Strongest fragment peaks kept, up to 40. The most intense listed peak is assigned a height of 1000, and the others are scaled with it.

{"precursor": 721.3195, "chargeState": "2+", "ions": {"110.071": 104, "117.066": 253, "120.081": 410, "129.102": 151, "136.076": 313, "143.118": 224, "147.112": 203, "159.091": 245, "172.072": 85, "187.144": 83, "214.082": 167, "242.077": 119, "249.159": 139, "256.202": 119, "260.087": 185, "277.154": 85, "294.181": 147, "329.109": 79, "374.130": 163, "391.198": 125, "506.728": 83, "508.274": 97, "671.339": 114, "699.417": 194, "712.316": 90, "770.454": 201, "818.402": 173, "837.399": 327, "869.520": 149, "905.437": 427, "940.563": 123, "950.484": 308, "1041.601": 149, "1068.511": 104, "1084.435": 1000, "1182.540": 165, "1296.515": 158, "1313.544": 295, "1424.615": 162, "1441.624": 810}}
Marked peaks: 1441.62 precursor; 905.44 y7; 120.08 Imm-F; 136.08 Imm-Y; 147.11 y1; 260.09 b2; 818.40 y6; 1182.54 y9; 374.13 b3; 129.10 y1-H2O; 294.18 y2; 242.08 b2-H2O; 671.34 y5; 508.27 y4; 712.32 precursor-H2O 2+; 277.15 y2-NH3
Top hit: SD[Carbamidomethyl]NYSFYDVFK - tentative, 45%; alternatively [Carbamidomethyl]-SDNYSFYDVFK - speculative, 25%
Measured neutral mass: 1440.624 Da

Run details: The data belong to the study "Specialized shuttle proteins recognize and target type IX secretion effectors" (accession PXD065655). Biological source: Flavobacterium johnsoniae. The sample: strain: CJ1827 (streptomycin-resistant derivative of ATCC 17061); material: cell lysate; medium: Casitone Yeast Extract (CYE); extract: anti-GFP co-immunoprecipitation after DSSO cross-linking. Digestion enzyme: trypsin. The instrument was Q Exactive Plus. Processing: isotope clusters collapsed and converted to charge 1; other peaks left as measured.